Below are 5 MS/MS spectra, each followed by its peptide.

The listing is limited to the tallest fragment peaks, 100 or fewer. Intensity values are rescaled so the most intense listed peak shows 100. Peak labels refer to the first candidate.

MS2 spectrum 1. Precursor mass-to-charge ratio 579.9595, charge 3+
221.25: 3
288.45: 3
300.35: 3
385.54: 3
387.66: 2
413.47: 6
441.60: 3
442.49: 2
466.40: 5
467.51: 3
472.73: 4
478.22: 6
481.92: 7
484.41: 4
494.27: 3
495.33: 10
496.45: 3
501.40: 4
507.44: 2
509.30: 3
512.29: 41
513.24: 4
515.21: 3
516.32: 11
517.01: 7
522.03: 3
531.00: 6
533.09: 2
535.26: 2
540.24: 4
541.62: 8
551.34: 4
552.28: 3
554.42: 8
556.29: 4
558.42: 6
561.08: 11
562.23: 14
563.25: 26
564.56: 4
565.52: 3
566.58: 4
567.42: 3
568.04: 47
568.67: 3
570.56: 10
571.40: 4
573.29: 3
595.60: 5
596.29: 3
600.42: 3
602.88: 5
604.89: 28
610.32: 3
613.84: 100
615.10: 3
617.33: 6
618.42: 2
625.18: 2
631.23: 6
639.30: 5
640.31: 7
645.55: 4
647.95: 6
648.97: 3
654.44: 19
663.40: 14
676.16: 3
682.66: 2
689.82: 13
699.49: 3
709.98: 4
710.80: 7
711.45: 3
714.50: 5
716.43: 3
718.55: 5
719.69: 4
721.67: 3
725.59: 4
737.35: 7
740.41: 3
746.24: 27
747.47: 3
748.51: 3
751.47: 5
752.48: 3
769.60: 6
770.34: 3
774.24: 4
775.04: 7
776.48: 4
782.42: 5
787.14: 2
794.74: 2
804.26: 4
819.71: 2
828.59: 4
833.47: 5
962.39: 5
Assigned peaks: y4 516.32; y5 +T 617.33; y7 +DT 833.47; y8 +E 962.39; y9^2 +Y 563.25; y10^2 +T 613.84; y11^2 +V 663.40; b5 512.29; b7 +TY 776.48; b10^2 +EDT 561.08; y9-H2O^2 554.42; y10-H2O^2 604.89; y11-H2O^2 654.44; b5-NH3 495.33; b5-NH3+i 496.45; b5+i 513.24; y5+i 618.42
Hits: {"GNQLVTYEDTTDLLR": "almost certain, 99%"}
Intensity explained: 42%
Backbone bonds with an ion: 7 of 14
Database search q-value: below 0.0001
Measured neutral mass: 1736.857 Da
Stretches of unproven order: G1-L4, D9-T10, D12-R15

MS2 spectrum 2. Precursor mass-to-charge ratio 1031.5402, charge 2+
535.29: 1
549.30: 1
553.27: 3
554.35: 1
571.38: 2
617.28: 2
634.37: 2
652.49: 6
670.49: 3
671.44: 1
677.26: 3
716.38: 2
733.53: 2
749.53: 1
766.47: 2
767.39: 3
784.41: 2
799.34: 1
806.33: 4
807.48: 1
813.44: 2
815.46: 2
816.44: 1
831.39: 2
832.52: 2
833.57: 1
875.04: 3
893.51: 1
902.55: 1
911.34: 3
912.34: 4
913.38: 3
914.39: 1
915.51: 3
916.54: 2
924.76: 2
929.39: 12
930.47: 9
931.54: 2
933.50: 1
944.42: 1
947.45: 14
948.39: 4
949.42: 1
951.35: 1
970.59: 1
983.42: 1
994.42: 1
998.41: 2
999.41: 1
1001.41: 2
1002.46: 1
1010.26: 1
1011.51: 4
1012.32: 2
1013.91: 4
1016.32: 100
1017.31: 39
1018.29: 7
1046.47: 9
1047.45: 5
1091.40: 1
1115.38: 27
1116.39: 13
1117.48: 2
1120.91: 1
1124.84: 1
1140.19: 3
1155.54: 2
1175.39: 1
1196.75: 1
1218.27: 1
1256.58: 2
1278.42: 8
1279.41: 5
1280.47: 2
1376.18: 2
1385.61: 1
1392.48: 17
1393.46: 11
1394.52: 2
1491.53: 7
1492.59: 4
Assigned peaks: y5 677.26; y6 +E 806.33; y8 +PI 1016.32; y9 +V 1115.38; y10 +Y 1278.42; y11 +N 1392.48; y12 +V 1491.53; y15^2 +SGL 875.04; b7 670.49; b9 +NY 947.45; b10 +V 1046.47; y16-H2O^2 915.51; b6-H2O 553.27; b8-NH3 767.39; b9-H2O 929.39; b6-H2O+i 554.35; b7+i 671.44; y6+i 807.48; b9+i 948.39; y8+i 1017.31; b10+i 1047.45; y9+i 1116.39; y10+i 1279.41; y11+i 1393.46; y12+i 1492.59
Hits: {"TIVSGLVNYVPIEQMQDR": "almost certain, 99%"}
Intensity explained: 72%
Backbone bonds with an ion: 8 of 17
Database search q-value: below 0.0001
Measured neutral mass: 2061.066 Da
Stretches of unproven order: T1-V3, S4-L6, P11-I12, Q14-R18

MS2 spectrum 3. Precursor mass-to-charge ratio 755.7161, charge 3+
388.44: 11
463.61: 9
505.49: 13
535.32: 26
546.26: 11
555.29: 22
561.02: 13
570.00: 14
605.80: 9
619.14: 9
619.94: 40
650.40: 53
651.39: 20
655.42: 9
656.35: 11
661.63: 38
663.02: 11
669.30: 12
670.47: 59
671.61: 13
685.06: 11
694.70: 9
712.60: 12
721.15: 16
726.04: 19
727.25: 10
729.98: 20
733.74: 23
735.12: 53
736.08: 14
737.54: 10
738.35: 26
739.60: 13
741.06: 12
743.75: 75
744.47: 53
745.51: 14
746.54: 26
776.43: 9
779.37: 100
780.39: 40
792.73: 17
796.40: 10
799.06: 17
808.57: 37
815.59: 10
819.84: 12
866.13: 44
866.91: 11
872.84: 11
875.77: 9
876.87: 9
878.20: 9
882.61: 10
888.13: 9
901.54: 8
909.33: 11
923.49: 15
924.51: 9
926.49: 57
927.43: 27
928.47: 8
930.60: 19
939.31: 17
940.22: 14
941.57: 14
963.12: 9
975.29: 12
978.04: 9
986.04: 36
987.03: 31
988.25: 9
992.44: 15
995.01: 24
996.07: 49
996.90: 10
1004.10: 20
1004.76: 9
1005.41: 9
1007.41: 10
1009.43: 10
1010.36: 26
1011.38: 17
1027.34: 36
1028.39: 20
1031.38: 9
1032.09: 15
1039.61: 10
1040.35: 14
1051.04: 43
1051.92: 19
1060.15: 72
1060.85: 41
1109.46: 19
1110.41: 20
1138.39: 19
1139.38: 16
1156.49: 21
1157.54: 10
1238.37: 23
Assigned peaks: y4 535.32; y5 +D 650.40; y6 +E 779.37; y7 +F 926.49; y8 +T 1027.34; y9 +E 1156.49; y16^2 995.01; b6 776.43; b7 +F 923.49; b9^2 +SV 555.29; b10^2 +E 619.94; b11^2 +T 670.47; b12^2 +F 743.75; b13^2 +E 808.57; b14^2 +D 866.13; b16^2 +FL 996.07; b17^2 +Q 1060.15; b17-H2O^2 or y17^2 1051.04; y5+i 651.39; y6+i 780.39; b7+i 924.51; y7+i 927.43; y8+i 1028.39; y9+i 1157.54
Hits: {"YILKEEFSVETFEDFLQK": "almost certain, 99%"}
Intensity explained: 43%
Backbone bonds with an ion: 11 of 17
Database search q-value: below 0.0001
Measured neutral mass: 2264.126 Da
Stretches of unproven order: Y1-I2, L3-E6, S8-V9, F15-L16

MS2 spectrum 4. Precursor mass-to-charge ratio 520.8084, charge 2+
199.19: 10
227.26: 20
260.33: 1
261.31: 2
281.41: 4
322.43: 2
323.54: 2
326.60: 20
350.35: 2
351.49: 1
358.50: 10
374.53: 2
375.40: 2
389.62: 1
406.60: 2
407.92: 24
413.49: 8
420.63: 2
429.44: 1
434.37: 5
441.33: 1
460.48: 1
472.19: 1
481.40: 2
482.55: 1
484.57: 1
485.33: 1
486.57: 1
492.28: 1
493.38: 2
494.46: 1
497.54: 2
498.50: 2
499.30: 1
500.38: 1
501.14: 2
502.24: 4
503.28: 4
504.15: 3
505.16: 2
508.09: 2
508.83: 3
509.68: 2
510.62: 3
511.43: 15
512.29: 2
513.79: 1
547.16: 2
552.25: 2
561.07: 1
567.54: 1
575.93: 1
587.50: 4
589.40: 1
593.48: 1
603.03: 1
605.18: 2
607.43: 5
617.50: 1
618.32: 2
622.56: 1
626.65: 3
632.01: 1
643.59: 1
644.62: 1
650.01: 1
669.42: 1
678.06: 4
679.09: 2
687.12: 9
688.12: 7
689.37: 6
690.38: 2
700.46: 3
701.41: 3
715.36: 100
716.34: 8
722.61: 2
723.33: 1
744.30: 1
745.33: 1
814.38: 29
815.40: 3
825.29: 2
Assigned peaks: y4 434.37; y7 +PAL 715.36; y7^2 358.50; y8 +V 814.38; y8^2 407.92; b2 +II 227.26; b6 607.43; a2 199.19; y7+i 716.34; y8+i 815.40
Hits: {"IIVPALGSDR": "almost certain, 99%"}
Intensity explained: 53%
Backbone bonds with an ion: 3 of 9
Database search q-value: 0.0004
Measured neutral mass: 1039.602 Da
Stretches of unproven order: P4-L6, G7-R10

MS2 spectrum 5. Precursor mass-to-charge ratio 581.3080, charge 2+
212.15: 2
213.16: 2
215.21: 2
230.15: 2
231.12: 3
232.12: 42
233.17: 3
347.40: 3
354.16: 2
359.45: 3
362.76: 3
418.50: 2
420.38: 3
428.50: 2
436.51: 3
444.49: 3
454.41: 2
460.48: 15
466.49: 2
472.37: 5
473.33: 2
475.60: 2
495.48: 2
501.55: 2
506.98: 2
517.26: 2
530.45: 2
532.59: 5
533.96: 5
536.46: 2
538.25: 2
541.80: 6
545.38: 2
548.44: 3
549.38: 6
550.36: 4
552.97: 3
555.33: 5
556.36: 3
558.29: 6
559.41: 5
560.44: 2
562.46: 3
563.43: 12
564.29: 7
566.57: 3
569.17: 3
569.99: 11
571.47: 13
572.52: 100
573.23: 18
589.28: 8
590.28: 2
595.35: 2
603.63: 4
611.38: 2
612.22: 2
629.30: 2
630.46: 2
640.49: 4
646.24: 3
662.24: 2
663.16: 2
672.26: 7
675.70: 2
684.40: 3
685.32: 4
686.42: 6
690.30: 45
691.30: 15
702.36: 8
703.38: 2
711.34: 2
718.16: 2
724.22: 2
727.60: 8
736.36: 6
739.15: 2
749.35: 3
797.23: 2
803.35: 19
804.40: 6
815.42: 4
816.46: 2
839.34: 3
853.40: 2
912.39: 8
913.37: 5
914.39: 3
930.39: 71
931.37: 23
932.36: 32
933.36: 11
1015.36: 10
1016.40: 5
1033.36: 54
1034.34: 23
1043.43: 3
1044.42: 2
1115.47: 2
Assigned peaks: y2 +GR 232.12; y5 +EID 589.28; y6 +T 690.30; y7 +I 803.35; y8 +E 932.36; y9 +T 1033.36; b2 +KT 230.15; b5 +EIT 573.23; b6 +E 702.36; b7 +I 815.42; b8 +D 930.39; y6-H2O 672.26; y9-H2O 1015.36; b2-H2O 212.15; b5-H2O 555.33; b6-NH3 685.32; b8-H2O 912.39; precursor-H2O^2 572.52; y5+i 590.28; y6+i 691.30; b6+i 703.38; y7+i 804.40; b7+i 816.46; b8+i 931.37; y8+i 933.36; y9+i 1034.34
Hits: {"KTEITEIDGR": "almost certain, 99%"}
Intensity explained: 67%
Backbone bonds with an ion: 8 of 9
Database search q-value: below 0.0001
Measured neutral mass: 1160.601 Da
Stretches of unproven order: G9-R10

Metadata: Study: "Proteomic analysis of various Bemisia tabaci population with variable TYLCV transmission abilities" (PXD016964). The analysed material came from Bemisia tabaci. Conditions of this sample: material: whole adult insects; medium: cotton seedlings. The peptides result from digestion with trypsin. Source instrument: LTQ Orbitrap Velos. Low-resolution MS/MS; allow 0.5 m/z on fragment masses.